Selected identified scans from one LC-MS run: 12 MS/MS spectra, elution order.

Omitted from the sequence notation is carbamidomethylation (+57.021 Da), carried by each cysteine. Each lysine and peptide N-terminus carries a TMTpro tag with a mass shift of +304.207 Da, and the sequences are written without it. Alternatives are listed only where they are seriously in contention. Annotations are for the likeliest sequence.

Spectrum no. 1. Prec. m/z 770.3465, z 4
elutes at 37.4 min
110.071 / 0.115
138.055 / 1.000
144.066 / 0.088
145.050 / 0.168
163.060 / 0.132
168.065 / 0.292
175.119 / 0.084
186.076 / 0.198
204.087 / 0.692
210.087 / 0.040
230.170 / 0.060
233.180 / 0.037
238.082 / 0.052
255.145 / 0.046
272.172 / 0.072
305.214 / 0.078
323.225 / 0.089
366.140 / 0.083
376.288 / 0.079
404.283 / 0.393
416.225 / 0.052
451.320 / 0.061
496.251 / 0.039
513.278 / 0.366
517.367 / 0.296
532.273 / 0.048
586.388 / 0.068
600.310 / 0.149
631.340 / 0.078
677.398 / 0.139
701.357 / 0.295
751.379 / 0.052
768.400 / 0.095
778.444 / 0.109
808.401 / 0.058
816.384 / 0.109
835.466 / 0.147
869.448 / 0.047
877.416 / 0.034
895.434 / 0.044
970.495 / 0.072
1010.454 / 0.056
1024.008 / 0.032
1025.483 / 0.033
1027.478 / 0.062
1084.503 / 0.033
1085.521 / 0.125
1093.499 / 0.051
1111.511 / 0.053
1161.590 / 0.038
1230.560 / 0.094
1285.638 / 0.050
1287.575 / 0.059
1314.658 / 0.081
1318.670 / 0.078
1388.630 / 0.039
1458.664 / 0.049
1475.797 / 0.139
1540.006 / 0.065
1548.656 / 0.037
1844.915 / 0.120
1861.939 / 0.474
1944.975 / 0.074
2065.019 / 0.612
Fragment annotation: 138.055 [HexNAc fragment oxonium]; 204.087 [HexNAc oxonium]; 2065.019 [Y1]; 1861.939 [Y0]; 404.283 [b1]; 513.278 [y5]; 517.367 [b2]; 701.357 [y7]; 168.065 [HexNAc-2H2O oxonium]; 186.076 [HexNAc-H2O oxonium]; 600.310 [y6]; 835.466 [b5]; 677.398 [b3]; 778.444 [b4]; 816.384 [y8]; 144.066 [HexNAc fragment oxonium]; 175.119 [y1]; 366.140 [HexHexNAc oxonium]; 376.288 [a1]; 305.214 [cleaved tag]; 272.172 [y2]; 1027.478 [y10]; 1010.454 [y10-NH3]; 416.225 [y4]; 1458.664 [y14]; 255.145 [y2-NH3]; 496.251 [y5-NH3]; 1161.590 [b8]; 1084.503 [y11]
Best hit: VICTGPN(HexNAc2Hex5)DTSPGSPR
Match probability: 0.90
Modifications: an N-glycan of composition HexNAc2Hex5 on N7
Theoretical neutral mass: 3077.3553 Da
From protein: Glutamate receptor ionotropic, NMDA 1 (Grin1, P35439)
Measured neutral mass: 3077.357 Da

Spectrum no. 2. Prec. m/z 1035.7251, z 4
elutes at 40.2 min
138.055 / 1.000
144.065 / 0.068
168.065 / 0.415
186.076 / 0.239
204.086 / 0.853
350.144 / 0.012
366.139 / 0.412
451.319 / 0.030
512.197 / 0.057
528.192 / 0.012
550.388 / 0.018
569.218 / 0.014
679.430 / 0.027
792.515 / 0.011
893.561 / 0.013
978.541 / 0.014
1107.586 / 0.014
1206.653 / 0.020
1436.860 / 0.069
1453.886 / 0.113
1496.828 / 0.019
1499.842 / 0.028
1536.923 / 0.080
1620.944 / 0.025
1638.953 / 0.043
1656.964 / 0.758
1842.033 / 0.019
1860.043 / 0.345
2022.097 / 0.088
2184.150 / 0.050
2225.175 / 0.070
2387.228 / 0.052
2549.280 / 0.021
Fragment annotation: 138.055 [HexNAc fragment oxonium]; 204.086 [HexNAc oxonium]; 1656.964 [Y1]; 168.065 [HexNAc-2H2O oxonium]; 366.139 [HexHexNAc oxonium]; 1860.043 [Y2]; 186.076 [HexNAc-H2O oxonium]; 1453.886 [Y0]; 2022.097 [Y3]; 144.065 [HexNAc fragment oxonium]; 512.197 [HexHexNAcFuc oxonium]; 2184.150 [Y4]; 451.319 [y1]; 679.430 [y3]; 550.388 [y2]; 893.561 [y5]; 528.192 [Hex2HexNAc oxonium]; 792.515 [y4]
Best hit: ANATIEVK, glycosylated (about 2686 Da of glycan, composition uncertain)
Match probability: 0.90
Measured neutral mass: 4138.871 Da

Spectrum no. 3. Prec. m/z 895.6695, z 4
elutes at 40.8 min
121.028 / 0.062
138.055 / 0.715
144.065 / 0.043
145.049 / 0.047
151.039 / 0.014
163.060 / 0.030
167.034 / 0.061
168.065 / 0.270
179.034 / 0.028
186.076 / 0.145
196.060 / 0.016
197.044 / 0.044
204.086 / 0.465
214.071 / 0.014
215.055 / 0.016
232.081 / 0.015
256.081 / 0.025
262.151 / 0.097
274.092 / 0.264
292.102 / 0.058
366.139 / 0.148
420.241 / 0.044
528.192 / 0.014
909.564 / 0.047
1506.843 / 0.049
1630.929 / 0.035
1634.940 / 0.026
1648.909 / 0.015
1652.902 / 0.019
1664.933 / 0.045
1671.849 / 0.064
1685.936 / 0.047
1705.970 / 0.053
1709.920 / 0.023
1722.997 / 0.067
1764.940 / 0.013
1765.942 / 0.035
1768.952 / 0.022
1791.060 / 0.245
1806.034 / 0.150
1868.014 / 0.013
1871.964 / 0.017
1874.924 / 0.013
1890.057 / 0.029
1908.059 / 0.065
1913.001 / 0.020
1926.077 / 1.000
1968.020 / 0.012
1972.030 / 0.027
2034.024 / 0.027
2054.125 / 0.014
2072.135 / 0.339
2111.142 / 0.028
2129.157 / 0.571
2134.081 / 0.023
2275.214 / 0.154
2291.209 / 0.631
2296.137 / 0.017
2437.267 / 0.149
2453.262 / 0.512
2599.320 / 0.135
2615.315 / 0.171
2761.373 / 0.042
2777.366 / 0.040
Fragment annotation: 1926.077 [Y1]; 138.055 [HexNAc fragment oxonium]; 2291.209 [Y3]; 2129.157 [Y2]; 2453.262 [Y4]; 204.086 [HexNAc oxonium]; 2072.135 [Y1+Fuc]; 168.065 [HexNAc-2H2O oxonium]; 274.092 [NeuAc-H2O oxonium]; 2615.315 [Y5]; 2275.214 [Y2+Fuc]; 366.139 [HexHexNAc oxonium]; 186.076 [HexNAc-H2O oxonium]; 262.151 [y2]; 1722.997 [Y0]; 292.102 [NeuAc oxonium]; 909.564 [b3]; 420.241 [b1]; 144.065 [HexNAc fragment oxonium]; 528.192 [Hex2HexNAc oxonium]
Best hit: DGKPLLN(HexNAc3Hex5Fuc1NeuAc1)DSR
Match probability: 0.90
Modifications: an N-glycan of composition HexNAc3Hex5Fuc1NeuAc1 on N7
Theoretical neutral mass: 3578.6477 Da
From protein: Hepatic and glial cell adhesion molecule (Hepacam, A0A8I6B3X3)
Measured neutral mass: 3578.649 Da

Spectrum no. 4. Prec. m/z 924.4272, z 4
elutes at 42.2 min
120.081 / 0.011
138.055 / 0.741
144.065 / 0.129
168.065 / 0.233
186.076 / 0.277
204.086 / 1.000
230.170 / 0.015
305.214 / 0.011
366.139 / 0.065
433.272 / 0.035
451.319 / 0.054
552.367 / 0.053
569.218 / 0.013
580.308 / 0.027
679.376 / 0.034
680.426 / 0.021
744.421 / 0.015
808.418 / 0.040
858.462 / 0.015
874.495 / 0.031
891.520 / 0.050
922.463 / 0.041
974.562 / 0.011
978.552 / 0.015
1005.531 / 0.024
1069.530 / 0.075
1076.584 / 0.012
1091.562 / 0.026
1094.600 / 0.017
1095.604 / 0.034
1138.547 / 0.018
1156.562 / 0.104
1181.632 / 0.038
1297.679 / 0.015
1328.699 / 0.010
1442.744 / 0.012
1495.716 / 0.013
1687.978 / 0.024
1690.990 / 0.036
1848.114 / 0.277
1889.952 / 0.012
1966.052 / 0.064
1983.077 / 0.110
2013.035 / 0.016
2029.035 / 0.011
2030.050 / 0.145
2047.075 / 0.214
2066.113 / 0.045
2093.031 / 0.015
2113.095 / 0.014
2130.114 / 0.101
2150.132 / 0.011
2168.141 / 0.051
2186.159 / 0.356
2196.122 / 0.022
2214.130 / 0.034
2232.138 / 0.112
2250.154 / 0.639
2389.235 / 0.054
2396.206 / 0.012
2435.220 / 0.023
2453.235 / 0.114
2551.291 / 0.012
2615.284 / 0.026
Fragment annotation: 204.086 [HexNAc oxonium]; 138.055 [HexNAc fragment oxonium]; 2250.154 [Y1]; 186.076 [HexNAc-H2O oxonium]; 168.065 [HexNAc-2H2O oxonium]; 2047.075 [Y0]; 144.065 [HexNAc fragment oxonium]; 2453.235 [Y2]; 1156.562 [b7]; 1069.530 [b6]; 366.139 [HexHexNAc oxonium]; 451.319 [y1]; 552.367 [y2]; 891.520 [y5]; 922.463 [b5]; 808.418 [b4]; 433.272 [b1]; 679.376 [b3]; 874.495 [y5-NH3]; 580.308 [b2]; 2615.284 [Y3]; 1005.531 [b6-CH4SO]; 680.426 [y3]; 1138.547 [b7-H2O]; 978.552 [y6]; 858.462 [b5-CH4SO]; 744.421 [b4-CH4SO]; 1495.716 [b10]; 2396.206 [Y1+Fuc]; 120.081 [imm. F]; 305.214 [cleaved tag]
Best hit: QM(ox)VENFSPNQTK, carrying an N-glycan of composition HexNAc5Hex3Fuc1 (+1647.613 Da) at an undetermined site
Match probability: 0.90
Measured neutral mass: 3693.680 Da

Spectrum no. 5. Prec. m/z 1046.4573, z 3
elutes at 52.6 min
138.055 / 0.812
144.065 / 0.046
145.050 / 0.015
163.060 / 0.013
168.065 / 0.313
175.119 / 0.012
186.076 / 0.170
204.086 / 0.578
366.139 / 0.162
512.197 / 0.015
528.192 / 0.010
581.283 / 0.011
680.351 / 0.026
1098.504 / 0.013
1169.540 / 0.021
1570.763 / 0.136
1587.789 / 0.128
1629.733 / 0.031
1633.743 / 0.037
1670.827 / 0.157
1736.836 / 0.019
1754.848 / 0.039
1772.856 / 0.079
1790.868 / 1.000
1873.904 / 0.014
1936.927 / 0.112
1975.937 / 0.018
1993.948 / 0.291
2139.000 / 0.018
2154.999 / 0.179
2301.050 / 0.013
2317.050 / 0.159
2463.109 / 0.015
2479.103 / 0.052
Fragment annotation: 1790.868 [Y1]; 138.055 [HexNAc fragment oxonium]; 204.086 [HexNAc oxonium]; 168.065 [HexNAc-2H2O oxonium]; 1993.948 [Y2]; 186.076 [HexNAc-H2O oxonium]; 366.139 [HexHexNAc oxonium]; 1587.789 [Y0]; 1936.927 [Y1+Fuc]; 144.065 [HexNAc fragment oxonium]; 680.351 [y5]; 1169.540 [y10]; 512.197 [HexHexNAcFuc oxonium]; 1098.504 [y9]; 175.119 [y1]; 581.283 [y4]; 528.192 [Hex2HexNAc oxonium]
Best hit: NATGMEVGWYR, glycosylated (about 1550 Da of glycan, composition uncertain)
Match probability: 0.90
Measured neutral mass: 3136.350 Da

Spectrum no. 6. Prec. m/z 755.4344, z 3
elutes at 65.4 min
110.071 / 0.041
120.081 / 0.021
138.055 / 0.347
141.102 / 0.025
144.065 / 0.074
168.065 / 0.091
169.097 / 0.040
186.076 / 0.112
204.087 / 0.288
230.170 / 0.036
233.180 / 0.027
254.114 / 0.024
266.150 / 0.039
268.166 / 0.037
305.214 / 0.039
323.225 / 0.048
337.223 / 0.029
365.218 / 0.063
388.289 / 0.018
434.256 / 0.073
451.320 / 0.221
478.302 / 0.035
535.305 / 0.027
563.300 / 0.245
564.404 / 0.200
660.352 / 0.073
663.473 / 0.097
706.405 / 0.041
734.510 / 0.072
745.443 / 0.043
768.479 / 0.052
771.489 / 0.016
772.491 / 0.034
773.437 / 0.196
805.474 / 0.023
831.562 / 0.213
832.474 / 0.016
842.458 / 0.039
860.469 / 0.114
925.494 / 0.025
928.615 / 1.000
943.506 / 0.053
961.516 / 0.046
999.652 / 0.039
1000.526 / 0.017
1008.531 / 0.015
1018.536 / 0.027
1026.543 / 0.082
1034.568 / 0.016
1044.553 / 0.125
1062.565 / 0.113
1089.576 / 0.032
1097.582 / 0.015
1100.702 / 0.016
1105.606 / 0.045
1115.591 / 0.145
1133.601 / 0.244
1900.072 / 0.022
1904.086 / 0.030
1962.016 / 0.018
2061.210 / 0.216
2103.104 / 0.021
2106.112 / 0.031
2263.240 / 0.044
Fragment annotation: 928.615 [y6]; 138.055 [HexNAc fragment oxonium]; 204.087 [HexNAc oxonium]; 563.300 [b2]; 1133.601 [b8]; 451.320 [y1]; 2061.210 [Y0]; 831.562 [y5]; 564.404 [y2]; 773.437 [b4]; 1115.591 [b8-H2O]; 1044.553 [b7-H2O]; 860.469 [b5]; 1062.565 [b7]; 186.076 [HexNAc-H2O oxonium]; 663.473 [y3]; 168.065 [HexNAc-2H2O oxonium]; 144.065 [HexNAc fragment oxonium]; 660.352 [b3]; 434.256 [b1]; 734.510 [y4]; 365.218 [internal PPAV]; 943.506 [b6-H2O]; 961.516 [b6]; 1105.606 [a8]; 745.443 [a4]; 169.097 [internal AP]; 842.458 [b5-H2O]; 999.652 [y7]; 266.150 [internal APP]; 305.214 [cleaved tag]; 268.166 [internal PAV]; 478.302 [internal PPAVI]; 535.305 [a2]; 141.102 [internal AP-CO]; 805.474 [y13-H2O^2]; 832.474 [a5]; 1034.568 [a7]; 1100.702 [y8]
Best hit: EEPLSTTAPPAVIK with O-linked sugar of composition HexNAc1 (+203.079 Da); the site is not settled
Match probability: 0.90
Measured neutral mass: 2263.281 Da

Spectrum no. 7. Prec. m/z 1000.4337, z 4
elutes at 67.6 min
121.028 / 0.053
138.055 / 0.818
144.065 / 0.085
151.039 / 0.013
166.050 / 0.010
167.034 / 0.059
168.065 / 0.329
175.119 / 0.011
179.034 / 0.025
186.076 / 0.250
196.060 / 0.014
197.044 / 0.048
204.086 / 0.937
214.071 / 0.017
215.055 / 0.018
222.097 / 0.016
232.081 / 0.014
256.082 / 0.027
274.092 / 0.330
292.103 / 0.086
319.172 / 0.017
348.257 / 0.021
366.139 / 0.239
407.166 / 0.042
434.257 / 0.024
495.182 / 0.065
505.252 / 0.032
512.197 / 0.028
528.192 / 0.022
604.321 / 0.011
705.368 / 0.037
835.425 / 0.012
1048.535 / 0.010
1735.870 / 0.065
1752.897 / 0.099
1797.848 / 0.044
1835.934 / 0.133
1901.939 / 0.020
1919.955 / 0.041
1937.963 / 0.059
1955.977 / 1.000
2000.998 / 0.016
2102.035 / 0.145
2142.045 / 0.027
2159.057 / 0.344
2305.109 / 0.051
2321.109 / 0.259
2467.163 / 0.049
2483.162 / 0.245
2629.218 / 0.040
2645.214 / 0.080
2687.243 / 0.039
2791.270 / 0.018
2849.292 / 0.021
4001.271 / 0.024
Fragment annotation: 1955.977 [Y1]; 204.086 [HexNAc oxonium]; 138.055 [HexNAc fragment oxonium]; 2159.057 [Y2]; 274.092 [NeuAc-H2O oxonium]; 168.065 [HexNAc-2H2O oxonium]; 2321.109 [Y3]; 186.076 [HexNAc-H2O oxonium]; 2483.162 [Y4]; 366.139 [HexHexNAc oxonium]; 1752.897 [Y0]; 292.103 [NeuAc oxonium]; 144.065 [HexNAc fragment oxonium]; 2645.214 [Y5]; 705.368 [y6]; 505.252 [y4]; 434.257 [b1]; 528.192 [Hex2HexNAc oxonium]; 319.172 [y3]; 835.425 [b4]; 175.119 [y1]; 604.321 [y5]; 1048.535 [b6]
Best hit: ETWNNVTVWGSR carrying about 2246 Da of N-glycan of unsettled composition
Match probability: 0.90
Measured neutral mass: 3997.706 Da

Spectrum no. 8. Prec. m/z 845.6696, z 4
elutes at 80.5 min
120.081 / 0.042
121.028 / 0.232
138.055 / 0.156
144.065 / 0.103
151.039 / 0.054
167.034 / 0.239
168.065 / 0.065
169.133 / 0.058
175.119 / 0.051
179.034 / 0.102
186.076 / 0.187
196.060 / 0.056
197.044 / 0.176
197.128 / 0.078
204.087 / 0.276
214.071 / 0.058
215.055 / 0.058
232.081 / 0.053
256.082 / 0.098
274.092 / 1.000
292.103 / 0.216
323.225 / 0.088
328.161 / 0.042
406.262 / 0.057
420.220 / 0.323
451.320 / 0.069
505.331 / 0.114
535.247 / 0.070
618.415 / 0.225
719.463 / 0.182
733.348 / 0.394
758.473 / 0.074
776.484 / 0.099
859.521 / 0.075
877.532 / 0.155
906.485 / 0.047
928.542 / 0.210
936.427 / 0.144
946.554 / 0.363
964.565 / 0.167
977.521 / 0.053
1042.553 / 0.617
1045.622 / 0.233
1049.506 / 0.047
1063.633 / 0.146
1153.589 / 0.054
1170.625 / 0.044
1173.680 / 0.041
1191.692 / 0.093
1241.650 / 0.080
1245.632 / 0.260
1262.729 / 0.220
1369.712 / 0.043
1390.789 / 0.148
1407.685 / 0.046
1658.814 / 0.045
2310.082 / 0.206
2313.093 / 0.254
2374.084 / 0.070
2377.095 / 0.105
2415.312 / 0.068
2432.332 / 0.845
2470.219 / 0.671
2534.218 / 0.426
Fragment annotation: 274.092 [NeuAc-H2O oxonium]; 2432.332 [Y0]; 1042.553 [y10]; 733.348 [y7]; 946.554 [b7-H2O]; 420.220 [y4]; 204.087 [HexNAc oxonium]; 1045.622 [b8-H2O]; 618.415 [b3]; 1262.729 [b10]; 292.103 [NeuAc oxonium]; 186.076 [HexNAc-H2O oxonium]; 719.463 [b4]; 964.565 [b7]; 138.055 [HexNAc fragment oxonium]; 877.532 [b6]; 1390.789 [b11]; 1063.633 [b8]; 505.331 [b2]; 144.065 [HexNAc fragment oxonium]; 776.484 [b5]; 1191.692 [b9]; 1241.650 [y12]; 197.128 [internal PV]; 859.521 [b6-H2O]; 758.473 [b5-H2O]; 535.247 [y5]; 168.065 [HexNAc-2H2O oxonium]; 169.133 [internal PV-CO]; 406.262 [b1]; 1153.589 [y11-NH3]; 175.119 [y1]; 1369.712 [y13]; 328.161 [internal QAQ]; 1173.680 [b9-H2O]
Best hit: TVLTGTSVQAQPVLPTDSASR, carrying O-linked sugar of composition HexNAc1Hex1NeuAc2 (+947.323 Da) at an undetermined site
Match probability: 0.90
Measured neutral mass: 3378.649 Da

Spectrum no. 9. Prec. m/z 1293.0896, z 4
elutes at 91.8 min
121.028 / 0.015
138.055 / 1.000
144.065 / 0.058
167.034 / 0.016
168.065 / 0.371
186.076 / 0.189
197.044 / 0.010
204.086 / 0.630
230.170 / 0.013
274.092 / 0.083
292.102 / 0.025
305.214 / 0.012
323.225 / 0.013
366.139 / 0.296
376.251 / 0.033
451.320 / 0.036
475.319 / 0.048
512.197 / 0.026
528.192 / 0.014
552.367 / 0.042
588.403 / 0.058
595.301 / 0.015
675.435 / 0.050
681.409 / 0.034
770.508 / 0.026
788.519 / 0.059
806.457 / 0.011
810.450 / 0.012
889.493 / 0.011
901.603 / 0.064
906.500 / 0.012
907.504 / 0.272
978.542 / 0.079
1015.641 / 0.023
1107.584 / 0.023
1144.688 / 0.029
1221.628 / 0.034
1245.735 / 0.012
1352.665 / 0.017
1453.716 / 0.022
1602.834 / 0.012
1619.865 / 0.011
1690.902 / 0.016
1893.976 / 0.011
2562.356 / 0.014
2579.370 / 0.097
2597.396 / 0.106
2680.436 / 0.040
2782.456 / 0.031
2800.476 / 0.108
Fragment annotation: 138.055 [HexNAc fragment oxonium]; 204.086 [HexNAc oxonium]; 168.065 [HexNAc-2H2O oxonium]; 366.139 [HexHexNAc oxonium]; 907.504 [y5]; 186.076 [HexNAc-H2O oxonium]; 2800.476 [Y1]; 2597.396 [Y0]; 274.092 [NeuAc-H2O oxonium]; 978.542 [y6]; 901.603 [b6]; 788.519 [b5]; 144.065 [HexNAc fragment oxonium]; 588.403 [b3]; 675.435 [b4]; 475.319 [b2]; 552.367 [y2]; 451.320 [y1]; 681.409 [y3]; 1221.628 [y8]; 376.251 [b1]; 1144.688 [b8]; 512.197 [HexHexNAcFuc oxonium]; 770.508 [b5-H2O]; 292.102 [NeuAc oxonium]; 1015.641 [b7]; 1107.584 [y7]; 1453.716 [y10]; 1352.665 [y9]; 1690.902 [b13]; 528.192 [Hex2HexNAc oxonium]; 305.214 [cleaved tag]; 1245.735 [b9]; 1602.834 [b12-NH3]; 810.450 [y4]; 1619.865 [b12]; 889.493 [y5-H2O]
Best hit: AVISLLNETMNEAPEETK with an N-glycan of about 2571 Da, composition not settled, taking the precursor as the M+1 isotope peak
Match probability: 0.90
Measured neutral mass: 5168.329 Da

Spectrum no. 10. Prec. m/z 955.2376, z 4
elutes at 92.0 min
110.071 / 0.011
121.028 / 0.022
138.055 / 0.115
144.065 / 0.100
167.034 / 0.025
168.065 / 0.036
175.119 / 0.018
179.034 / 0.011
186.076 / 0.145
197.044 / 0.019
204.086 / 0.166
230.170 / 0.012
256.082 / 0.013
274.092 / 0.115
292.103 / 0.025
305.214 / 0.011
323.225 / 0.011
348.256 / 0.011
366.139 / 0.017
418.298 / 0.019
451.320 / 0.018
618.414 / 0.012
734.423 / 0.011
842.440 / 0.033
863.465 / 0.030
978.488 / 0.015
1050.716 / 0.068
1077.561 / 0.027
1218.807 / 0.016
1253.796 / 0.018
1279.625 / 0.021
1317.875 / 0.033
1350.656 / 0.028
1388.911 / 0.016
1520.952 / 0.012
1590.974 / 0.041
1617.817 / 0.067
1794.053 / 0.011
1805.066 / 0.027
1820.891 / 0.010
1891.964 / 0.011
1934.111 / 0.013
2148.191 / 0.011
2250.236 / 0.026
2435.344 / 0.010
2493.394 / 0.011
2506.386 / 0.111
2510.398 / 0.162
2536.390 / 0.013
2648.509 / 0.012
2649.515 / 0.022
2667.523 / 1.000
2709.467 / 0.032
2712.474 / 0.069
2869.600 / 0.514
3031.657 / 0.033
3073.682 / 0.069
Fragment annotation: 2667.523 [Y0]; 204.086 [HexNAc oxonium]; 186.076 [HexNAc-H2O oxonium]; 274.092 [NeuAc-H2O oxonium]; 138.055 [HexNAc fragment oxonium]; 144.065 [HexNAc fragment oxonium]; 1050.716 [b4]; 1617.817 [y15]; 1590.974 [b10]; 168.065 [HexNAc-2H2O oxonium]; 1317.875 [b7]; 863.465 [y7]; 1350.656 [y12]; 1805.066 [b12]; 1077.561 [y9]; 2250.236 [y18]; 292.103 [NeuAc oxonium]; 1279.625 [y11]; 418.298 [b1]; 175.119 [y1]; 366.139 [HexHexNAc oxonium]; 1388.911 [b8]; 1218.807 [b6]; 978.488 [y8]; 1934.111 [b13]; 618.414 [b3]; 305.214 [cleaved tag]; 734.423 [y6]; 2493.394 [b18]; 2148.191 [b15-H2O]
Best hit: LTVKPAVASDVDEMTILTR, carrying O-linked sugar of composition HexNAc2Hex1NeuAc2 (+1150.402 Da) at an undetermined site
Match probability: 0.90
Measured neutral mass: 3816.921 Da

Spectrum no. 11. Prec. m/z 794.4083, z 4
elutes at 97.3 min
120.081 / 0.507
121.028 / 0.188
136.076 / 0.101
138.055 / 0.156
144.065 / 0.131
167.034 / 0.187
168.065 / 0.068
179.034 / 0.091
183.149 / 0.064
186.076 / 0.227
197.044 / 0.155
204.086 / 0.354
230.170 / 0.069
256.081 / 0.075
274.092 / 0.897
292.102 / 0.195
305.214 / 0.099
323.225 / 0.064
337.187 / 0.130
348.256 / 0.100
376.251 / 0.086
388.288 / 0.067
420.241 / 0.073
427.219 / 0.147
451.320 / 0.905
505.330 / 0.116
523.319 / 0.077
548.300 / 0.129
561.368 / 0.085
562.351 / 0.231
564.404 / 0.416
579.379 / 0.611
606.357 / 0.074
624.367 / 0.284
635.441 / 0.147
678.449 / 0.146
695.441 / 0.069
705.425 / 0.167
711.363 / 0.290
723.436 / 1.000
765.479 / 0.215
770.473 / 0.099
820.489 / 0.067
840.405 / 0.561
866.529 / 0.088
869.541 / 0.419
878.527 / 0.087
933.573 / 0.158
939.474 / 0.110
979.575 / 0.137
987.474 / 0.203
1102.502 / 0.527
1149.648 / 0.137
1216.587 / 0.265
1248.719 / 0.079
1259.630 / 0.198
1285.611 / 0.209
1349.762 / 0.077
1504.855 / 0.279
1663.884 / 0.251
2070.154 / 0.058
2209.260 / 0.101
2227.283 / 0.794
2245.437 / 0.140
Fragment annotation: 723.436 [b4]; 451.320 [y1]; 274.092 [NeuAc-H2O oxonium]; 2227.283 [Y0]; 120.081 [imm. F]; 564.404 [y2]; 204.086 [HexNAc oxonium]; 624.367 [b3]; 1504.855 [y11]; 1663.884 [b13]; 186.076 [HexNAc-H2O oxonium]; 292.102 [NeuAc oxonium]; 705.425 [b4-H2O]; 933.573 [b6]; 138.055 [HexNAc fragment oxonium]; 427.219 [internal PITD]; 635.441 [y3]; 979.575 [y6]; 1149.648 [b8]; 144.065 [HexNAc fragment oxonium]; 348.256 [a1]; 305.214 [cleaved tag]; 878.527 [y5]; 376.251 [b1]; 1248.719 [b9]; 1349.762 [b10]; 523.319 [b2]; 606.357 [b3-H2O]; 695.441 [a4]; 168.065 [HexNAc-2H2O oxonium]; 820.489 [b5]
Best hit: AFTVPITDVTENALK and O-linked sugar of composition HexNAc1Hex1NeuAc2 (+947.323 Da), position not fixed by the fragments
Match probability: 0.90
Measured neutral mass: 3173.604 Da

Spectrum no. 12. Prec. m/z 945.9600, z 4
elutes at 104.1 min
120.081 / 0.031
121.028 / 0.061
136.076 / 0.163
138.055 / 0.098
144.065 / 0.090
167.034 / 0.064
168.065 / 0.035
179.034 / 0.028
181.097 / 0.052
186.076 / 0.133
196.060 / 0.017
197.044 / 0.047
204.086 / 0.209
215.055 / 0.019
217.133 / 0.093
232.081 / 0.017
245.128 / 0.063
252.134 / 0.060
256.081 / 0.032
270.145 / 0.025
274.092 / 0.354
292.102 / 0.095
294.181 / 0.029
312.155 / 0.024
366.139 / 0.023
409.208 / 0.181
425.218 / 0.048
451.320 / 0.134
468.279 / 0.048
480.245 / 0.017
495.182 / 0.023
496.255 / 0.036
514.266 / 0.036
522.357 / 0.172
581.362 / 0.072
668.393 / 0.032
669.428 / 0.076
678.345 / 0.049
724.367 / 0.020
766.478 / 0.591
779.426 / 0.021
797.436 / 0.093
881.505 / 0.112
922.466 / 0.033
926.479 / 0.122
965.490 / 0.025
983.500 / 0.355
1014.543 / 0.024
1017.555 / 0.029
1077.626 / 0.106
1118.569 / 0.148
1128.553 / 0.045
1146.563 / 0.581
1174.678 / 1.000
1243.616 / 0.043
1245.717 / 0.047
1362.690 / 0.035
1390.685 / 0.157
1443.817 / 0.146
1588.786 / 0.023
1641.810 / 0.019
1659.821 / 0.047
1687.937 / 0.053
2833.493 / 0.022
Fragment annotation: 1174.678 [y8]; 766.478 [y4]; 1146.563 [b7]; 983.500 [b6]; 274.092 [NeuAc-H2O oxonium]; 204.086 [HexNAc oxonium]; 409.208 [internal PPVD]; 522.357 [y2]; 136.076 [imm. Y]; 1390.685 [b9]; 1118.569 [y18-NH3^2]; 1443.817 [y11]; 451.320 [y1]; 186.076 [HexNAc-H2O oxonium]; 926.479 [b5]; 881.505 [y5]; 1077.626 [y7]; 138.055 [HexNAc fragment oxonium]; 292.102 [NeuAc oxonium]; 797.436 [b4]; 217.133 [internal PF-CO]; 144.065 [HexNAc fragment oxonium]; 669.428 [y3]; 581.362 [b2]; 245.128 [internal PF]; 252.134 [internal PTA-H2O]; 1687.937 [y13]; 468.279 [b1]; 1245.717 [y9]; 1659.821 [b12]; 1128.553 [b7-H2O]; 1243.616 [b8]; 514.266 [internal PFPTA]; 168.065 [HexNAc-2H2O oxonium]; 1362.690 [a9]; 668.393 [b3]; 120.081 [imm. F]; 294.181 [internal PPV]; 270.145 [internal PTA]; 965.490 [b6-H2O]; 312.155 [internal PVD]; 366.139 [HexHexNAc oxonium]; 1588.786 [b11]; 2833.493 [Y0]; 779.426 [b4-H2O]; 1641.810 [b12-H2O]
Best hit: YLSEEGYPFPTAPPVDPFAK and O-linked sugar of composition HexNAc1Hex1NeuAc2 (+947.323 Da), position not fixed by the fragments
Match probability: 0.90
Measured neutral mass: 3779.811 Da

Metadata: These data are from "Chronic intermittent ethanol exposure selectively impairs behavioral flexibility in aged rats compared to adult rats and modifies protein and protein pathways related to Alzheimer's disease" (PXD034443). The material is from Rattus norvegicus. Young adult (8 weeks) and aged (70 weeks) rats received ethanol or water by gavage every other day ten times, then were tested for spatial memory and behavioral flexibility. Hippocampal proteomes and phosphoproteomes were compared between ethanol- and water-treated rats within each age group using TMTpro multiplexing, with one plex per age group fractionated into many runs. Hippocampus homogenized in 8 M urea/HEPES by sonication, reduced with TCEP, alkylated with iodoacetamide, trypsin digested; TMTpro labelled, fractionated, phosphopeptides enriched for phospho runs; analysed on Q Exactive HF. Cleaved with trypsin. Measured on Q Exactive HF.